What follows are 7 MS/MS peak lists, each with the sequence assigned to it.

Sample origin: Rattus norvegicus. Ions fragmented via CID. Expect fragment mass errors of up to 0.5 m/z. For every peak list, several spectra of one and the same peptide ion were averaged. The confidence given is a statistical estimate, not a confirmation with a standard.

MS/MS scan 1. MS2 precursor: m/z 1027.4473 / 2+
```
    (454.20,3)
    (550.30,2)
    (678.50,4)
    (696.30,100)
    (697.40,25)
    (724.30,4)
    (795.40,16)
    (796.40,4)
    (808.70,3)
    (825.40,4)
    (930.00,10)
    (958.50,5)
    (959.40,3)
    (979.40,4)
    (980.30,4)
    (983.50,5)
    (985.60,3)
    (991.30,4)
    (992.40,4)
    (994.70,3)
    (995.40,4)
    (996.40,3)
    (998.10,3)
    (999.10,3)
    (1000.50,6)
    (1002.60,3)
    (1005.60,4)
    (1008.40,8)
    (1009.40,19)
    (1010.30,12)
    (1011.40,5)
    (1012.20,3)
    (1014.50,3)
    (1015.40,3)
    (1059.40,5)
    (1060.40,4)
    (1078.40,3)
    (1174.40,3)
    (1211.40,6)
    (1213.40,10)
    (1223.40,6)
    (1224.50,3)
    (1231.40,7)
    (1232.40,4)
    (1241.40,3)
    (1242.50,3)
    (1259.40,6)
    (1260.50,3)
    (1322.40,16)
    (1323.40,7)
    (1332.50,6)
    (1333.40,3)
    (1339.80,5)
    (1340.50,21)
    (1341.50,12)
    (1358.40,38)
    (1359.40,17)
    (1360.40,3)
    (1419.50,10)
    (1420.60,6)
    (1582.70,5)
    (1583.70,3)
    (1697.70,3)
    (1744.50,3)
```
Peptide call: EGGIDYSTGDTYVPSSDYK
Reliability: firm
Monoisotopic mass: 2052.8800 Da
Share of listed intensity explained: 65%
Bonds covered: 10 of 18
Order taken from the database: E1-I4, T8-G9, P14-D17, Y18-K19
Matched peaks: [(454.20, "b5-H2O"), (696.30, "y6"), (697.40, "y6 iso1"), (795.40, "y7"), (796.40, "y7 iso1"), (958.50, "y8"), (959.40, "y8 iso1"), (995.40, "b10"), (996.40, "b10 iso1"), (1059.40, "y9"), (1060.40, "y9 iso1"), (1078.40, "b11-H2O"), (1174.40, "y10"), (1213.40, "y11-H2O"), (1241.40, "b12-H2O"), (1242.50, "b12-H2O iso1"), (1259.40, "b12"), (1260.50, "b12 iso1"), (1332.50, "y12"), (1333.40, "y12 iso1"), (1340.50, "b13-H2O"), (1341.50, "b13-H2O iso1"), (1358.40, "b13"), (1359.40, "b13 iso1"), (1419.50, "y13"), (1420.60, "y13 iso1"), (1582.70, "y14"), (1583.70, "y14 iso1"), (1697.70, "y15"), (1744.50, "b17")]

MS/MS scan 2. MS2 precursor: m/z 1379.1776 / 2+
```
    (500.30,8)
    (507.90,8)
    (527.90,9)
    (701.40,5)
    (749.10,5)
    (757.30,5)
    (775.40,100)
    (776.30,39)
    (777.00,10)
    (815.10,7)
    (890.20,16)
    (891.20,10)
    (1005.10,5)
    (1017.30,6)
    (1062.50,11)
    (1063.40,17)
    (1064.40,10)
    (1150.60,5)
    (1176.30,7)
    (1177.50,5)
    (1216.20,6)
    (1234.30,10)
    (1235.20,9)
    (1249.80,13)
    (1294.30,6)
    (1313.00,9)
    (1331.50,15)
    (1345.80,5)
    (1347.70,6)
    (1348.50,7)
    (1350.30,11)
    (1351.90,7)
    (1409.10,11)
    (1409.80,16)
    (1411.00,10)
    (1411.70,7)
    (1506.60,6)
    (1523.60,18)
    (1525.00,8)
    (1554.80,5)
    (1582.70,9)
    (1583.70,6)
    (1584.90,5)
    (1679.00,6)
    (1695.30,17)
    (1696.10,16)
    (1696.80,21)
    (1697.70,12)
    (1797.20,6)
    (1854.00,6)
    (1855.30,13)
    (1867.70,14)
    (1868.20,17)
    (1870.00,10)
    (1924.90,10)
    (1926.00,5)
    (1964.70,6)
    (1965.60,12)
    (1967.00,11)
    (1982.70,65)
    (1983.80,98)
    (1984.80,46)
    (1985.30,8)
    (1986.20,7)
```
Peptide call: GNSGLGFSIAGGTDNPHIGDDPGIFITK
Reliability: firm
Monoisotopic mass: 2756.3406 Da
Share of listed intensity explained: 57%
Bonds covered: 9 of 27
Protein match: Disks large homolog 2 (Dlg2, Q63622)
Order taken from the database: G1-F7, S8-I9, G11-D14, P16-H17, G19-D20, P22-K28
Matched peaks: [(757.30, "y7-H2O"), (775.40, "y7"), (776.30, "y7 iso1"), (890.20, "y8"), (891.20, "y8 iso1"), (1062.50, "y10"), (1063.40, "y21++"), (1234.30, "b14"), (1235.20, "b14 iso1"), (1331.50, "b15-NH3"), (1348.50, "b15"), (1409.80, "y13"), (1411.00, "y13 iso1"), (1506.60, "y14-NH3"), (1523.60, "y14"), (1582.70, "b17"), (1583.70, "b17 iso1"), (1854.00, "y18"), (1867.70, "b20"), (1924.90, "y19"), (1926.00, "y19 iso1"), (1964.70, "b21-H2O"), (1982.70, "b21"), (1983.80, "b21 iso1")]

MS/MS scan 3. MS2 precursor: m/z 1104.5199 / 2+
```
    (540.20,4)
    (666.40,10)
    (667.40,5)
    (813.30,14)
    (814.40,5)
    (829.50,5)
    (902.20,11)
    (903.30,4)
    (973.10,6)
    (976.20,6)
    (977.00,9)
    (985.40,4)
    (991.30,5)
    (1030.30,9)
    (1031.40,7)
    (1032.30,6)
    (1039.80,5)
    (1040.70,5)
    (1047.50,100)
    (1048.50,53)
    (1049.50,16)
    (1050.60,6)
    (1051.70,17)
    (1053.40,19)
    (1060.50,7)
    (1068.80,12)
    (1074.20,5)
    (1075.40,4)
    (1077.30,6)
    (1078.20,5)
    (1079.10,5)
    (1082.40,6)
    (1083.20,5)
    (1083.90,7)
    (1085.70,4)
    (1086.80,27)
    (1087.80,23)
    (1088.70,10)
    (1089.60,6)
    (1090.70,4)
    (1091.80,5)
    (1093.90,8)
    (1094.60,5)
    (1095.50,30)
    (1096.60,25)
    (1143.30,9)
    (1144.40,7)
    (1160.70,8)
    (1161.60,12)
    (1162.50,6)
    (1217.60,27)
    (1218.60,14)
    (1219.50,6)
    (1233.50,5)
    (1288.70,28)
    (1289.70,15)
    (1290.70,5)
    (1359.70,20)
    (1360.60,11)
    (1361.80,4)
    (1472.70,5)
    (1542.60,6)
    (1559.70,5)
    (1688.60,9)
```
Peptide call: EQC[+57.0215]C[+57.0215]ASLAAGLPHFSSGLFR
Reliability: firm
Monoisotopic mass: 2207.0252 Da
Share of listed intensity explained: 45%
Bonds covered: 10 of 19
Order taken from the database: E1-Q2, C3-A5, P12-H13, S15-R20
Matched peaks: [(666.40, "y6"), (667.40, "y6 iso1"), (813.30, "y7"), (814.40, "y7 iso1"), (976.20, "y18++"), (991.30, "b9"), (1047.50, "y9"), (1095.50, "prec-H2O++"), (1160.70, "y10"), (1161.60, "b11"), (1162.50, "b11 iso1"), (1217.60, "y11"), (1218.60, "y11 iso1"), (1288.70, "y12"), (1289.70, "y12 iso1"), (1359.70, "y13"), (1360.60, "y13 iso1"), (1472.70, "y14"), (1542.60, "b14"), (1559.70, "y15")]

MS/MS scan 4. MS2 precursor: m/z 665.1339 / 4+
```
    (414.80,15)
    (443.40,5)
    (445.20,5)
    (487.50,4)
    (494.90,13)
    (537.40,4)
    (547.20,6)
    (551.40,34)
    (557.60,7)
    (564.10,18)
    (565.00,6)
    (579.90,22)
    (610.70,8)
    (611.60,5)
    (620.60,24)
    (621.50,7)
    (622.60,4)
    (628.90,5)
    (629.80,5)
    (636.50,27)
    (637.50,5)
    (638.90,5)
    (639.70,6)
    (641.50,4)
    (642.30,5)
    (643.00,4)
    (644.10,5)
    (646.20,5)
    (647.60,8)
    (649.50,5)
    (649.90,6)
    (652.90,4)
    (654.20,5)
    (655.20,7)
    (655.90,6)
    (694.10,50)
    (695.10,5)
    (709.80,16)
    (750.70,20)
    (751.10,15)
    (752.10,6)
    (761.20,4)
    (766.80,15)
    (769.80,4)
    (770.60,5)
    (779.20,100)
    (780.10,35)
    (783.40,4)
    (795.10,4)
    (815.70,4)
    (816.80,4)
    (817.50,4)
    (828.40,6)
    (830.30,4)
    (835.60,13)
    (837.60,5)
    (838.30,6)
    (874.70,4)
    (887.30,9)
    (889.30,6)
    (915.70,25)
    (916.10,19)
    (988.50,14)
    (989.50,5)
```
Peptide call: AVQHPDGLAVLGIFLKIGPASQGLQK
Reliability: firm
Monoisotopic mass: 2656.5065 Da
Share of listed intensity explained: 61%
Bonds covered: 8 of 25
Protein match: Carbonic anhydrase 2 (Ca2, P27139)
Order taken from the database: A1-V10, K16-I17, P19-K26
Matched peaks: [(414.80, "y8++"), (494.90, "b10++ or y14-H2O+++"), (551.40, "b11++"), (564.10, "y11++"), (579.90, "b12++"), (610.70, "b18+++"), (620.60, "y12++"), (636.50, "b13++"), (694.10, "y13++"), (709.80, "b14++"), (750.70, "y14++"), (766.80, "b15++"), (779.20, "y15++"), (828.40, "y8"), (835.60, "y16++"), (887.30, "b17++"), (915.70, "b18++"), (988.50, "b10"), (989.50, "b10 iso1")]

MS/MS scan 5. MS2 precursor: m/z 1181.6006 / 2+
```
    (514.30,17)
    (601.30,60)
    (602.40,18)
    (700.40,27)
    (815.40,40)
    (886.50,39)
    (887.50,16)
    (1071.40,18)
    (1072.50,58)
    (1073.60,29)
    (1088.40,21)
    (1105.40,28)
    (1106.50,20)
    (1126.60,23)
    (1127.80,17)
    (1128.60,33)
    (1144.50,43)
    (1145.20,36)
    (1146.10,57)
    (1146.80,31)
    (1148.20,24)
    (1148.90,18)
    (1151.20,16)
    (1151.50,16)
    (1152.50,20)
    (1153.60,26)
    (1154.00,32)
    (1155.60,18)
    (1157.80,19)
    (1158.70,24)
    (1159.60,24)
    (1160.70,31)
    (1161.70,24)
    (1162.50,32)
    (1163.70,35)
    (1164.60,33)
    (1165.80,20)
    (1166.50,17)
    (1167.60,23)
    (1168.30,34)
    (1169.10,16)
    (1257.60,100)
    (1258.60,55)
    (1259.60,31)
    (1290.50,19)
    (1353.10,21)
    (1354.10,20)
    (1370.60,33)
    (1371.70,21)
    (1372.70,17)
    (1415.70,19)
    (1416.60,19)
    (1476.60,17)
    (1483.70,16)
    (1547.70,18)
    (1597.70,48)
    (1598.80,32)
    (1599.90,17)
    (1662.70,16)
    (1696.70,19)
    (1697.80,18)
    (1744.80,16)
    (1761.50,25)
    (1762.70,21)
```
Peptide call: FSGNFLVNLLGQWADVSGGGPAR
Reliability: firm
Monoisotopic mass: 2361.1866 Da
Share of listed intensity explained: 48%
Bonds covered: 12 of 22
Order taken from the database: F1-L6, G18-R23
Matched peaks: [(514.30, "y6"), (601.30, "y7"), (602.40, "y7 iso1"), (700.40, "y8"), (815.40, "y9"), (886.50, "y10"), (887.50, "y10 iso1"), (1072.50, "y11"), (1073.60, "y11 iso1"), (1088.40, "b10-NH3"), (1105.40, "b10"), (1106.50, "b10 iso1"), (1162.50, "b11"), (1257.60, "y13"), (1258.60, "y13 iso1"), (1290.50, "b12"), (1370.60, "y14"), (1371.70, "y14 iso1"), (1476.60, "b13"), (1483.70, "y15"), (1547.70, "b14"), (1597.70, "y16"), (1598.80, "y16 iso1"), (1662.70, "b15"), (1696.70, "y17"), (1697.80, "y17 iso1"), (1744.80, "b16-NH3")]

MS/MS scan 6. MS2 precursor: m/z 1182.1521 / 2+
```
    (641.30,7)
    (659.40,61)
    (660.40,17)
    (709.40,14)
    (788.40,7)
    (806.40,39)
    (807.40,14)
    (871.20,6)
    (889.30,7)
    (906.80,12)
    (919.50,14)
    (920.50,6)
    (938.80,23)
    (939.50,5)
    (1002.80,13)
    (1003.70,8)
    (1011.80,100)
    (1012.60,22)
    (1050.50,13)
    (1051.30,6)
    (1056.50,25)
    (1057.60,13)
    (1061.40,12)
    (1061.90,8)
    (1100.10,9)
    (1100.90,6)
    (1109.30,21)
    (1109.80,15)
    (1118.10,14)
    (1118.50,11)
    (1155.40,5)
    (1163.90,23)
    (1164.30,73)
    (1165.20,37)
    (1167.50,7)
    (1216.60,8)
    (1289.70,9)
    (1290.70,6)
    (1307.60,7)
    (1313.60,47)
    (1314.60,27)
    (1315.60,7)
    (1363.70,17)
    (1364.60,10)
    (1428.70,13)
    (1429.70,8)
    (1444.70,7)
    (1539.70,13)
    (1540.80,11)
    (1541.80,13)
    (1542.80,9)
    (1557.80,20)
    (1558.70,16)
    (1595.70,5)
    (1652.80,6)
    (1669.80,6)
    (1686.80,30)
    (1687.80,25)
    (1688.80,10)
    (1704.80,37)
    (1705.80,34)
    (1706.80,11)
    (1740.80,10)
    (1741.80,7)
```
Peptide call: ELVPIAAQLDKEHLFPTSQVK
Reliability: firm
Monoisotopic mass: 2362.2896 Da
Share of listed intensity explained: 60%
Bonds covered: 11 of 20
Protein match: Short-chain specific acyl-CoA dehydrogenase, mitochondrial (Acads, P15651)
Order taken from the database: L2-V3, P4-A6, K11-E12, P16-K21
Matched peaks: [(641.30, "y6-H2O"), (659.40, "y6"), (660.40, "y6 iso1"), (788.40, "y7-H2O"), (806.40, "y7"), (807.40, "y7 iso1"), (871.20, "y15++"), (919.50, "y8"), (920.50, "y8 iso1"), (1011.80, "y18++"), (1050.50, "b10"), (1051.30, "b10 iso1"), (1056.50, "y9"), (1057.60, "y9 iso1"), (1118.10, "y20++"), (1167.50, "y10-H2O"), (1289.70, "b12-H2O"), (1307.60, "b12"), (1313.60, "y11"), (1314.60, "y11 iso1"), (1428.70, "y12"), (1429.70, "y12 iso1"), (1444.70, "b13"), (1539.70, "b14-H2O"), (1541.80, "y13"), (1542.80, "y13 iso1"), (1557.80, "b14"), (1558.70, "b14 iso1"), (1652.80, "y14-NH3"), (1669.80, "y14"), (1686.80, "b15-H2O"), (1704.80, "b15"), (1705.80, "b15 iso1"), (1740.80, "y15"), (1741.80, "y15 iso1")]

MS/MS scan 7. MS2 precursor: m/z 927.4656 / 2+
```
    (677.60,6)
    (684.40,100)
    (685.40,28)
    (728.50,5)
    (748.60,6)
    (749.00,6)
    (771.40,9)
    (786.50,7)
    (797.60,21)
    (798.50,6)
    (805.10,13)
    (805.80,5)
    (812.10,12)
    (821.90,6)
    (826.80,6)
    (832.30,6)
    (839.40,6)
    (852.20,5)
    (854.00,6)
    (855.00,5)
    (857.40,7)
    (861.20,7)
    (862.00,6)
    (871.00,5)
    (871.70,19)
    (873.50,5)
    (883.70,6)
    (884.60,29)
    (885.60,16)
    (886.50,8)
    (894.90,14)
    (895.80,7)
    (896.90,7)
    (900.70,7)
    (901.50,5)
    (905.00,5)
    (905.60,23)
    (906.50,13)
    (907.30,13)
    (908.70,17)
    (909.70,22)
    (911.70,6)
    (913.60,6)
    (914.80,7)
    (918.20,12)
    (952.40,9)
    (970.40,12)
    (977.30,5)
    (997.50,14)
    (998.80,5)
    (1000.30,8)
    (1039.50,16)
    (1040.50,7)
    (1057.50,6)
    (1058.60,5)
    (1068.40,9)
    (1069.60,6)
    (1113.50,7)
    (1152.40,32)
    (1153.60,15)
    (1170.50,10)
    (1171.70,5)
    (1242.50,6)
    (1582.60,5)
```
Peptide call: AGLGEEASAALSIPEDAPR
Reliability: good
Monoisotopic mass: 1852.9167 Da
Share of listed intensity explained: 53%
Bonds covered: 6 of 18
Protein match: Receptor-type tyrosine-protein phosphatase S (Ptprs, Q64605)
Order taken from the database: A1-A9, P14-A17, P18-R19
Matched peaks: [(684.40, "y6"), (685.40, "y6 iso1"), (786.50, "b9"), (797.60, "y7"), (798.50, "y7 iso1"), (839.40, "b10-H2O"), (857.40, "b10"), (884.60, "y8"), (885.60, "y8 iso1"), (918.20, "prec-H2O++"), (952.40, "b11-H2O"), (970.40, "b11"), (997.50, "y9"), (1039.50, "b12-H2O"), (1040.50, "b12-H2O iso1"), (1057.50, "b12"), (1058.60, "b12 iso1"), (1068.40, "y10"), (1069.60, "y10 iso1"), (1152.40, "b13-H2O"), (1153.60, "b13-H2O iso1"), (1170.50, "b13"), (1171.70, "b13 iso1"), (1582.60, "b17")]